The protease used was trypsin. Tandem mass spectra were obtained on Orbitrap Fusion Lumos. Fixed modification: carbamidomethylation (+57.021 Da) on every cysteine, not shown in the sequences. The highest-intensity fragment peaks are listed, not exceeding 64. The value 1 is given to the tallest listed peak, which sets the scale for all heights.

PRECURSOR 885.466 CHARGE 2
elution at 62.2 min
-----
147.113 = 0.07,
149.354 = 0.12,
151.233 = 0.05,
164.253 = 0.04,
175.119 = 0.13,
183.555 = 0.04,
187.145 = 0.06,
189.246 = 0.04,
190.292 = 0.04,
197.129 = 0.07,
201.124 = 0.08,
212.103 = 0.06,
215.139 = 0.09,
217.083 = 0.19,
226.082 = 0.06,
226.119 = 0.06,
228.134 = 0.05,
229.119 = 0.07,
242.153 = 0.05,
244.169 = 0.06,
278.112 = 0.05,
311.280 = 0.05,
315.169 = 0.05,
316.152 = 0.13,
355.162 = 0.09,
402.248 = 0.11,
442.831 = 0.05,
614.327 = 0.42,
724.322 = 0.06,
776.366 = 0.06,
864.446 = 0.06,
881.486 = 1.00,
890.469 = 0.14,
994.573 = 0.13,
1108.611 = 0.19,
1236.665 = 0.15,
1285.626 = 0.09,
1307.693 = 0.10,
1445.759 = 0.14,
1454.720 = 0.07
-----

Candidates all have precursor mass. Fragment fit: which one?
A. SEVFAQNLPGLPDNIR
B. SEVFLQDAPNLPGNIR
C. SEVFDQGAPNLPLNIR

Choose A, SEVFAQNLPGLPDNIR. The number of matched b and y ions is 11 for A, 5 for B and 5 for C.

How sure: high
Labelled peaks:
mz,ion
175.119,y1
402.248,y3
614.327,y5
881.486,y8
994.573,y9
1108.611,y10
1236.665,y11
1307.693,y12
217.083,b2
316.152,b3
776.366,b7
864.446,y8-NH3
201.124,int EV-CO
228.134,int NL
229.119,int EV